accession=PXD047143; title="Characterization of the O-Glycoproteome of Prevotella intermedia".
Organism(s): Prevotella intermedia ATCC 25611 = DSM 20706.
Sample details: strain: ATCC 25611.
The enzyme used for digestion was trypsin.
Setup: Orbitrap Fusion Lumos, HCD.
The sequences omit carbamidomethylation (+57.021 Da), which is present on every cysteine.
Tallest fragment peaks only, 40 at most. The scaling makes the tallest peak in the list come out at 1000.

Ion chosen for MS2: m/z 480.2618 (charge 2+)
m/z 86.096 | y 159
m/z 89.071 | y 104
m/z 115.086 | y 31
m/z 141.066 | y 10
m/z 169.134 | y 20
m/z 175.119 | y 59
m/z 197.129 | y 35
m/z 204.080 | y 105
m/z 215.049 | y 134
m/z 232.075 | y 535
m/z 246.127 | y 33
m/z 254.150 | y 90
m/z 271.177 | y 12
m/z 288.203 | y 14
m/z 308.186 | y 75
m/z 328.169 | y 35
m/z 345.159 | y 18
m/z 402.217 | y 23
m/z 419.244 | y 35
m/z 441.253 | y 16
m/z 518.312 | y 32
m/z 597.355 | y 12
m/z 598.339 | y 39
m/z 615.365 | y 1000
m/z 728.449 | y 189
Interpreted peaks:
* 175.119 = y(1) +R
* 288.203 = y(2) +L
* 419.244 = y(3) +M
* 518.312 = y(4) +V
* 615.365 = y(5) +P
* 308.186 = y(5)²⁺
* 728.449 = y(6) +I
* 232.075 = b(2) +AC
* 345.159 = b(3) +I
* 271.177 = y(2)-NH3
* 402.217 = y(3)-NH3
* 598.339 = y(5)-NH3
* 204.080 = a(2)
* 169.134 = internal-PV-CO
* 197.129 = internal-PV
* 328.169 = internal-PVM
* 441.253 = internal-IPVM
* 86.096 = Imm-L/I
Call: ACIPVMLR
Conf.: 99%
Elemental formula: C41H74N12O10S2; Calculated mass: 958.5092 Da; Mass error: -0.2 ppm; Bond coverage: 6 of 7; Observed mass: 958.509 Da; Stretches of unproven order: A1-C2